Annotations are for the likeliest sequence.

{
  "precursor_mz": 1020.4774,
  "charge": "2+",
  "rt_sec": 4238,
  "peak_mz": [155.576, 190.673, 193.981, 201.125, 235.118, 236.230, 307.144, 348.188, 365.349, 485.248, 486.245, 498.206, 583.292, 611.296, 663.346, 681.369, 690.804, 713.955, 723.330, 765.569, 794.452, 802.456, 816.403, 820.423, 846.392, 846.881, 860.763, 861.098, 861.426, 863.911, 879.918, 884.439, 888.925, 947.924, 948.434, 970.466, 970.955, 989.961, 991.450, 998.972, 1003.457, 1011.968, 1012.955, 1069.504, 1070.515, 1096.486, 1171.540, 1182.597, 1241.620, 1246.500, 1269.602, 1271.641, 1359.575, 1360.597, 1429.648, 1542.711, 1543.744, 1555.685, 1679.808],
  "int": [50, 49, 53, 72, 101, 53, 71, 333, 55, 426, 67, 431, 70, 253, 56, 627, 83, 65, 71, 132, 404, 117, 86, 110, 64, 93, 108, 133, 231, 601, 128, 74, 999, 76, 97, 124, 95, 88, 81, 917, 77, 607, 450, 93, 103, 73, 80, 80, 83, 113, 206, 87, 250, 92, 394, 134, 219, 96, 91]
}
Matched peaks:
- y3, 348.188
- y4, 485.248
- y6, 681.369
- y7, 794.452
- y9, 1069.504
- y10, 1182.597
- y11, 1269.602
- y12, 1429.648
- y13, 1542.711
- y14, 1679.808
- y15^2, 888.925
- y16^2, 970.466
- b4, 498.206
- b5, 611.296
- b10, 1246.500
- b11, 1359.575
- b13, 1555.685
- b14^2, 846.881
- y6-18, 663.346
- y10-17^2, 583.292
- y15-18^2, 879.918
- parent-17^2, 1011.968
- int(PH), 235.118
- y9 M+1, 1070.515
Sequence: [Carbamyl]-GYPHLC[Carbamidomethyl]SIC[Carbamidomethyl]DLPVHSNK (99%)
Molecular formula: C87H134N26O27S2 | Theoretical neutral mass: 2038.9353 Da | Error: +2.4 ppm | Matched intensity: 56% | Bond coverage: 12 of 16

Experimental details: Sampled organism(s): Homo sapiens. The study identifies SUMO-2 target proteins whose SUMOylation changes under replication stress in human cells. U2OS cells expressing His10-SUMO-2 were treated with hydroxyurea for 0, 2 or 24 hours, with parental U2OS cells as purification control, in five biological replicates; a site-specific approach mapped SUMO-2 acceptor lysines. Conditions of this sample: strain: U2OS; treatment: hydroxyurea; time: 24 h; extract: His10-SUMO-2 conjugate purification (denaturing). Proteolysis was carried out with trypsin. Frag. method: HCD.